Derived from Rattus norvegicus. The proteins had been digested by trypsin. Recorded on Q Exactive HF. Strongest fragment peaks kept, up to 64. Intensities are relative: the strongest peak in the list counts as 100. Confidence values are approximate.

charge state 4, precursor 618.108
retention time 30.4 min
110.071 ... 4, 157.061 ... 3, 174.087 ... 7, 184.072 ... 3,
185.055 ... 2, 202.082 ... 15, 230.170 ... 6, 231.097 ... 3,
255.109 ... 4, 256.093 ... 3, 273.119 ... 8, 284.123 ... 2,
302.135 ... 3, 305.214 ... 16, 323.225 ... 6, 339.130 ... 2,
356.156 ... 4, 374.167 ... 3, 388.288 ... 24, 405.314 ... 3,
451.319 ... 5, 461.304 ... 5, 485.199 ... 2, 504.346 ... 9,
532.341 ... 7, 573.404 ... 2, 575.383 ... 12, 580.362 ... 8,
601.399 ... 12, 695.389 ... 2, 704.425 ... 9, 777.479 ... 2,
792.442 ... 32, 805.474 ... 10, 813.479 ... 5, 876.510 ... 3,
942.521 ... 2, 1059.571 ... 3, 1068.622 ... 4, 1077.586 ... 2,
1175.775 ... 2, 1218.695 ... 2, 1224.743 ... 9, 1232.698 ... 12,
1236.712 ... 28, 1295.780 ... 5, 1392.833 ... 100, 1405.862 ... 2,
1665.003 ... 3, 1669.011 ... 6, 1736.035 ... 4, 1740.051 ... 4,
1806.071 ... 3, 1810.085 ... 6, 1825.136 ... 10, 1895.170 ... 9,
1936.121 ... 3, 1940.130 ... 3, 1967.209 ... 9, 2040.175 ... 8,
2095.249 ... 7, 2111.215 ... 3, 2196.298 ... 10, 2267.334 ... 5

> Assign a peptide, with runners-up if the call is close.
NSATEAAK(+304.21)PAK(+304.21)PDEK(+304.21) (high)

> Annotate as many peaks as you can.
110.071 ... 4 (?), 157.061 ... 3 (?), 174.087 ... 7 (a2), 184.072 ... 3 (b2-H2O),
185.055 ... 2 (b2-NH3), 202.082 ... 15 (b2), 230.170 ... 6 (?), 231.097 ... 3 (TE internal),
255.109 ... 4 (b3-H2O), 256.093 ... 3 (b3-NH3), 273.119 ... 8 (b3), 284.123 ... 2 (ATE-H2O internal),
302.135 ... 3 (ATE internal), 305.214 ... 16 (intact tag), 323.225 ... 6 (?), 339.130 ... 2 (?),
356.156 ... 4 (b4-H2O), 374.167 ... 3 (b4), 388.288 ... 24 (?), 405.314 ... 3 (?),
451.319 ... 5 (y1), 461.304 ... 5 (?), 485.199 ... 2 (b5-H2O), 504.346 ... 9 (AK(+304.21) internal),
532.341 ... 7 (?), 573.404 ... 2 (?), 575.383 ... 12 (AAK(+304.21) internal), 580.362 ... 8 (y2),
601.399 ... 12 (AK(+304.21)P internal), 695.389 ... 2 (y3), 704.425 ... 9 (EAAK(+304.21) internal), 777.479 ... 2 (?),
792.442 ... 32 (y4), 805.474 ... 10 (?), 813.479 ... 5 (PAK(+304.21)PD internal), 876.510 ... 3 (?),
942.521 ... 2 (PAK(+304.21)PDE internal), 1059.571 ... 3 (b8-H2O), 1068.622 ... 4 (?), 1077.586 ... 2 (b8),
1175.775 ... 2 (?), 1218.695 ... 2 (?), 1224.743 ... 9 (y5), 1232.698 ... 12 (?),
1236.712 ... 28 (?), 1295.780 ... 5 (y6), 1392.833 ... 100 (y7), 1405.862 ... 2 (?),
1665.003 ... 3 (?), 1669.011 ... 6 (?), 1736.035 ... 4 (?), 1740.051 ... 4 (?),
1806.071 ... 3 (?), 1810.085 ... 6 (?), 1825.136 ... 10 (y8), 1895.170 ... 9 (?),
1936.121 ... 3 (?), 1940.130 ... 3 (?), 1967.209 ... 9 (y10), 2040.175 ... 8 (?),
2095.249 ... 7 (?), 2111.215 ... 3 (?), 2196.298 ... 10 (?), 2267.334 ... 5 (?)

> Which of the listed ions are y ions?
y1, y2, y3, y4, y5, y6, y7, y8 and y10.

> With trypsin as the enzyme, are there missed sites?
No missed cleavages.

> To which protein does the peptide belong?
Exosome RNA helicase MTR4 (Mtrex, A0A8I5ZXU0), residues 709 to 723; the same sequence is also encoded elsewhere (other genes: 1).